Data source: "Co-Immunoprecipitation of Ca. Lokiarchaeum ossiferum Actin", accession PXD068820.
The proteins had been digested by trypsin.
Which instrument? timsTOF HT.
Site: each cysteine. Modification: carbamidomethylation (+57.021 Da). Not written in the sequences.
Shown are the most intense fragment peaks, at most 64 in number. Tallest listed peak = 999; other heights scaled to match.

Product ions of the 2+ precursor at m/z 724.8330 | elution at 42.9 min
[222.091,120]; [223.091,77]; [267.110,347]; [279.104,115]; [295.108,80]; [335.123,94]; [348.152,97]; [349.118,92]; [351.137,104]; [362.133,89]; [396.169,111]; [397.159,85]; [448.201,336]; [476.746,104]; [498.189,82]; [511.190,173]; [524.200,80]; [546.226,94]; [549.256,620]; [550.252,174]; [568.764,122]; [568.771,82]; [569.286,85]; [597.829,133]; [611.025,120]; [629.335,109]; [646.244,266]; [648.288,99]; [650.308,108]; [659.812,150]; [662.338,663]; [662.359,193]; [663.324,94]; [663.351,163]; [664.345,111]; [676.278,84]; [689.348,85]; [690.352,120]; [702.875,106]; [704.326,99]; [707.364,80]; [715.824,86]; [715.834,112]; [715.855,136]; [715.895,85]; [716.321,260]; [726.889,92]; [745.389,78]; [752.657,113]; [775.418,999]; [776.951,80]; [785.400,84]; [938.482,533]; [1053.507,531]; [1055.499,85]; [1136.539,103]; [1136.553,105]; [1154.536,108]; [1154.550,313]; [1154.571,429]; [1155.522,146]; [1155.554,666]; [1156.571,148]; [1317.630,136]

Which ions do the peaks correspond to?
448.201 y4
549.256 y5 +T
662.338 y6 +I
775.418 y7 +L
938.482 y8 +Y
1053.507 y9 +D
1154.550 y10 +T
1317.630 y11 +Y
295.108 b2 +MY
511.190 b4 +TD
1136.553 y10-H2O
568.771 y10-H2O 2+
650.308 y11-H2O 2+
715.824 precursor-H2O 2+
716.321 precursor-NH3 2+

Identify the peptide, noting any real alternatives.
MYTDYLITDADK
How sure: 99%
Other candidates: none close

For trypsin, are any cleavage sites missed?
Zero missed sites.

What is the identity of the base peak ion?
Peak at m/z 775.418, assigned y7: the last 7 residues (LITDADK), charge 1+.

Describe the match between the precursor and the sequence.
Calculated m/z: 724.8343; error: -1.8 ppm.

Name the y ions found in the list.
y4, y5, y6, y7, y8, y9, y10 and y11.